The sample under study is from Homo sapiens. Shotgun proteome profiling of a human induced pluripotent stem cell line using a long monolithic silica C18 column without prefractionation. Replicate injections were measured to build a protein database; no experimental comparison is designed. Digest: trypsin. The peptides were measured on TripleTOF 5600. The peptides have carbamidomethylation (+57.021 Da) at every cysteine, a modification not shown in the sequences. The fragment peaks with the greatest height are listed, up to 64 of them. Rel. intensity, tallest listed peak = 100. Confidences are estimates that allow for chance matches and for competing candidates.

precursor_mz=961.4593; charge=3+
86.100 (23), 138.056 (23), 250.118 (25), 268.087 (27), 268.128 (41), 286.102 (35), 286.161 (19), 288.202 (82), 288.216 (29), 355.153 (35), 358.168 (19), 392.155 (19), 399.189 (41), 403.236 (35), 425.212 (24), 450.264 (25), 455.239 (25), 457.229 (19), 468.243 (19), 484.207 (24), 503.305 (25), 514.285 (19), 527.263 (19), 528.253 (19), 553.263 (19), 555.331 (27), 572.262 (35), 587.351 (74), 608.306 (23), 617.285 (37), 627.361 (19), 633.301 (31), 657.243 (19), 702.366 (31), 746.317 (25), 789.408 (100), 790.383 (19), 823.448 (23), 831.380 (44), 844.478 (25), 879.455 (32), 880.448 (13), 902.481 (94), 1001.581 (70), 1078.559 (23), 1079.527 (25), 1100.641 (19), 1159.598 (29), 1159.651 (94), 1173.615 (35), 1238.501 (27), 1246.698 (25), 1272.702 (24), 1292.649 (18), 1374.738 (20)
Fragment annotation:
m/z 288.202: y2
m/z 403.236: y3
m/z 587.351: y5
m/z 702.366: y6
m/z 789.408: y7
m/z 902.481: y8
m/z 1001.581: y9
m/z 1159.651: y11
m/z 1272.702: y12
m/z 617.285: b6
m/z 746.317: b7
m/z 1238.501: b11
m/z 286.102: b3-H2O
m/z 399.189: b4-H2O
Rank 1: DSTLAEEESEFPSTSISAVLSDLADLR
Reliability: fairly high
Other candidates: none found
Modified residues: none; Chemical formula: C122H196N30O50; Calculated monoisotopic mass: 2881.3717 Da; Error: -5.4 ppm; Bond coverage: 12 of 26; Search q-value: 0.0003; Protein match: Ubiquitin carboxyl-terminal hydrolase 34 (USP34, Q70CQ2); Residues: 3458-3484; Species: Homo sapiens; Measured neutral mass: 2881.356 Da